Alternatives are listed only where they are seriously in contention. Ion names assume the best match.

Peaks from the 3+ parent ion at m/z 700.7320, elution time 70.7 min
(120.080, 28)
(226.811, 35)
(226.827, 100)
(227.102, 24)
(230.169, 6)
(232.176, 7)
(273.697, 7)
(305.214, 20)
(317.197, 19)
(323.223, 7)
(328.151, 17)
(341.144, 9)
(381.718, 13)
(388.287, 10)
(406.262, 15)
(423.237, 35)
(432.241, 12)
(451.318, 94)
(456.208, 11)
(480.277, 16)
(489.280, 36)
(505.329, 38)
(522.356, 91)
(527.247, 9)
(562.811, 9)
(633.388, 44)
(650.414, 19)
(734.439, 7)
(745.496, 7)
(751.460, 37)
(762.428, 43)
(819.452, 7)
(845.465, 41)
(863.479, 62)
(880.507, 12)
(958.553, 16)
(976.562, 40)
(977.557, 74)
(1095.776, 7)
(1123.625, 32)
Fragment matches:
* 120.080 = F immonium
* 227.102 = int(PE)
* 305.214 = whole tag
* 317.197 = y3-NH3 2+
* 328.151 = int(PET)
* 406.262 = b1
* 432.241 = y5-NH3 2+
* 451.318 = y1
* 456.208 = int(PETQ)
* 480.277 = y6-H2O 2+
* 489.280 = y6 2+
* 505.329 = b2
* 522.356 = y2
* 527.247 = int(PETQA)
* 562.811 = y7 2+
* 633.388 = b3
* 650.414 = y3
* 734.439 = y4-NH3
* 751.460 = y4
* 762.428 = b4
* 845.465 = b5-H2O
* 863.479 = b5
* 880.507 = y5
* 958.553 = b6-H2O
* 976.562 = b6
* 977.557 = y6
* 1123.625 = b7
Possible identities:
  [TMTpro]-TVQETLFPETQAK[TMTpro] | almost certain
Mods: a TMTpro tag on the N-terminus and a TMTpro tag on K13
Monoisotopic mass: 2099.1760 Da
Mass error: -0.9 ppm
Explained intensity: 77%
Backbone bonds with an ion: 12 of 12
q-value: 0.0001
Precursor neutral mass: 2099.174 Da
Stretches of unproven order: none

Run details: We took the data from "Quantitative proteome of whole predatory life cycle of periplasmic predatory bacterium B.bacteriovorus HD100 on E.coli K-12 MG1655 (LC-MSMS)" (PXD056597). The material is from Bdellovibrio bacteriovorus HD100. Experimental condition: strain: HD100 and K-12 MG1655; material: cell pellet; genotype: wild type; medium: Ca/HEPES buffer. Digestion: trypsin. Data were collected on Orbitrap Fusion Lumos.